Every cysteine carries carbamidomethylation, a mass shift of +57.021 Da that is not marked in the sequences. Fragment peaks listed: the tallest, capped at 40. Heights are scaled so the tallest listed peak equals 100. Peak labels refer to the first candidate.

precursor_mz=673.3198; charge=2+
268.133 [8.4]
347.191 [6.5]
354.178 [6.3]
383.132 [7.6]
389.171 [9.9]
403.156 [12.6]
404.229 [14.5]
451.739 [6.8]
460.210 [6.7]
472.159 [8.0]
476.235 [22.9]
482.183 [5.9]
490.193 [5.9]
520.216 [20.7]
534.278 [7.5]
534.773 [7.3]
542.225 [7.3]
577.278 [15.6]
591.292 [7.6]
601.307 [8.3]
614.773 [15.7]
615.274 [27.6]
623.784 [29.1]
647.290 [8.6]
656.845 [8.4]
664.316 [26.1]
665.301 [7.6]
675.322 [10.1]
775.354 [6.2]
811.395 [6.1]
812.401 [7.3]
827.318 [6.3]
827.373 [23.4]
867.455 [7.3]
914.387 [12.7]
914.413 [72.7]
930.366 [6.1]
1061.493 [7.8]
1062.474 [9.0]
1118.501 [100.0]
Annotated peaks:
m/z 347.191: y(3) +AEK
m/z 476.235: y(4) +E
m/z 577.278: y(5) +T
m/z 664.316: y(6) +S
m/z 827.373: y(7) +Y
m/z 914.413: y(8) +S
m/z 1061.493: y(9) +F
m/z 1118.501: y(10) +G
m/z 623.784: y(11)++ +Q
m/z 647.290: y(6)-NH3
m/z 614.773: y(11)-H2O++
m/z 615.274: y(11)-NH3++
m/z 268.133: b(3)-NH3
m/z 665.301: b(6)-NH3
Potential peptides:
* VQGFSYSTEAEK (99%)
PTMs: none | Chemical formula: C59H88N14O22 | Monoisotopic mass: 1344.6198 Da | Mass error: +3.9 ppm | Matched intensity: 63% | From protein: Transglutaminase-like superfamily protein (SAMN05444388_105216, A0A1M5P328) | Protein positions: 85-96 | Measured neutral mass: 1344.625 Da | Order taken from the database: A10-K12

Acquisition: Sampled organism(s): Flavobacterium johnsoniae. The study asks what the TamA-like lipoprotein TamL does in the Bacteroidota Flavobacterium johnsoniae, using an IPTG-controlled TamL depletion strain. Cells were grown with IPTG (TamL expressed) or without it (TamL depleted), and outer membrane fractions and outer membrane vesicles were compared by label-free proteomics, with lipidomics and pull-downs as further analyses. Conditions of this sample: medium: CYE medium. The sample was digested using trypsin. Acquisition instrument: timsTOF Pro.